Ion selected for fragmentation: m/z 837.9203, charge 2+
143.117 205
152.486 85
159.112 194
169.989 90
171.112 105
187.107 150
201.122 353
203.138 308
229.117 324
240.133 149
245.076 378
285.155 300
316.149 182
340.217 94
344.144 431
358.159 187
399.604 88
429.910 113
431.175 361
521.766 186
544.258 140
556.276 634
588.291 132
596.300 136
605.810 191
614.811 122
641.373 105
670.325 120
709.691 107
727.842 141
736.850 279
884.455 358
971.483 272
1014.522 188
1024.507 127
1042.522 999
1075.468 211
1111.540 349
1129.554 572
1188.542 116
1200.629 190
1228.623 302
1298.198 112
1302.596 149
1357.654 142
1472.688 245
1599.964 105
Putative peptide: GINLSRNESASVEDLA (99%)
Formula: C68H115N21O28
Matched intensity: 83%
Bond coverage: 10 of 15
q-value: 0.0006
Protein: DNA-directed RNA polymerase subunit beta (rpoB, P60281)
Residues: 1154-1169
Measured neutral mass: 1673.826 Da
Order taken from the database: G1-I2, L4-R6, N7-E8, L15-A16
Peak annotations: y2 +LA at 203.138 | b2 +GI at 171.112 | b3 +N at 285.155 | b6 +LSR at 641.373 | b8 +NE at 884.455 | b9 +S at 971.483 | b10 +A at 1042.522 | b10 2+ at 521.766 | b11 +S at 1129.554 | b12 +V at 1228.623 | b12 2+ at 614.811 | b13 +E at 1357.654 | b14 +D at 1472.688 | b14 2+ at 736.850 | b10-H2O at 1024.507 | b11-H2O at 1111.540 | b11-H2O 2+ at 556.276 | b12-H2O 2+ at 605.810 | b13-H2O 2+ at 670.325 | b14-H2O 2+ at 727.842 | a2 at 143.117 | a10 at 1014.522 | a12 at 1200.629 | int. SV-CO at 159.112 | int. SV at 187.107 | int. LS at 201.122 | int. VE at 229.117 | int. ED at 245.076 | int. SVE at 316.149 | int. VED at 344.144 | int. EDL at 358.159 | int. SVED at 431.175

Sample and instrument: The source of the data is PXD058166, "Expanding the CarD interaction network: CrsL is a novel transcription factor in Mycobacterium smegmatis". The biological source of the sample is Mycolicibacterium smegmatis. Experimental condition: material: cells; genotype: CarD-FLAG; treatment: anhydrotetracycline induction; dose: 1 ng/mL anhydrotetracycline; time: exponential phase (6 h); medium: Middlebrook 7H9 with 0.2% glycerol and 0.05% Tween 80; extract: anti-FLAG immunoprecipitation eluate. Proteins were digested with trypsin. Instrument: Orbitrap Fusion Lumos (fragmentation by HCD).